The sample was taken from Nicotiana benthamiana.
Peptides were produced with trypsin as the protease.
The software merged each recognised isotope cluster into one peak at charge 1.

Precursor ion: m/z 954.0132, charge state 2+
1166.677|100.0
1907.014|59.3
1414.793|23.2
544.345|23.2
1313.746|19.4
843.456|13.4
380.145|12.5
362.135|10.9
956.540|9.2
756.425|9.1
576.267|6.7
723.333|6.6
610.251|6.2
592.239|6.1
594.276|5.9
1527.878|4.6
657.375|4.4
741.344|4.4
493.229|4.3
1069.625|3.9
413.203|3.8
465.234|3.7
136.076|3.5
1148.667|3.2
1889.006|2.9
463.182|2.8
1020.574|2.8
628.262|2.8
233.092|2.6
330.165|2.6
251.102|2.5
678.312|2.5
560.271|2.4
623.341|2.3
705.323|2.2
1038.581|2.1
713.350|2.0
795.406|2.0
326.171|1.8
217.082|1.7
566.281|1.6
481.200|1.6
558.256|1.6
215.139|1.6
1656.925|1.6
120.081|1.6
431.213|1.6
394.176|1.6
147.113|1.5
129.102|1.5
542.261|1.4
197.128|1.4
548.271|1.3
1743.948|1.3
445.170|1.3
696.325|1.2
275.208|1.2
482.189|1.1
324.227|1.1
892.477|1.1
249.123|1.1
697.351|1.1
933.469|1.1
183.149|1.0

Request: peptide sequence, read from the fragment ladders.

Converting the precursor at m/z 954.0132 (2+) to neutral mass gives 1906.012 Da.

y-ion ladder, read starting at the C-terminus, from H2O plus a proton (19.018):
y1 147.113: +128.095 = K
y2 275.208: +128.095 = K
y? 544.345: +269.137 = residues left unassigned
y? 756.425: +212.080 = a mass that would fit D + P
y? 843.456: +87.031 = S
y? 956.540: +113.084 = L/I
y? 1069.625: +113.085 = L/I
y? 1166.677: +97.052 = P
y? 1313.746: +147.069 = F
y? 1414.793: +101.047 = T
y? 1527.878: +113.085 = L/I
y? 1656.925: +129.047 = E
y? 1743.948: +87.023 = S
Spacing between the final y ion and MH+: 163.07 = Y

The b ions, taken from the N-terminus, build up from a proton (1.007):
b2 251.102: +250.095 = a mass that would fit S + Y
b3 380.145: +129.043 = E
b4 493.229: +113.084 = L/I
b5 594.276: +101.047 = T
b6 741.344: +147.068 = F

Partial sequence: YSELTFPLLS[212.080 Da][269.137 Da]KK. L stands for leucine or isoleucine, which have the same mass.

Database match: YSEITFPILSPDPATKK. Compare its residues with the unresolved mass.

PD accounts for the 212.080 gap (calc. 212.080).
PAT accounts for the 269.137 gap (calc. 269.138).
The whole peptide comes to 1906.009 Da, against 1906.012 measured.

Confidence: 99%
Fragment annotation:
120.081	imm(F)
129.102	y1-H2O
136.076	imm(Y)
147.113	y1
197.128	internal IT-H2O
215.139	internal IT
217.082	internal SE
233.092	b2-H2O
249.123	internal TF
251.102	b2
275.208	y2
324.227	internal PIL
330.165	internal SEI
362.135	b3-H2O
380.145	b3
413.203	internal LSPD
431.213	internal SEIT
465.234	a4
493.229	b4
544.345	y5
566.281	a5
576.267	b5-H2O
594.276	b5
623.341	internal PILSPD
657.375	y12 2+
713.350	a6
723.333	b6-H2O
741.344	b6
756.425	y7
843.456	y8
933.469	b8-H2O
956.540	y9
1069.625	y10
1148.667	y11-H2O
1166.677	y11
1313.746	y12
1414.793	y13
1527.878	y14
1656.925	y15
1743.948	y16
1907.014	prec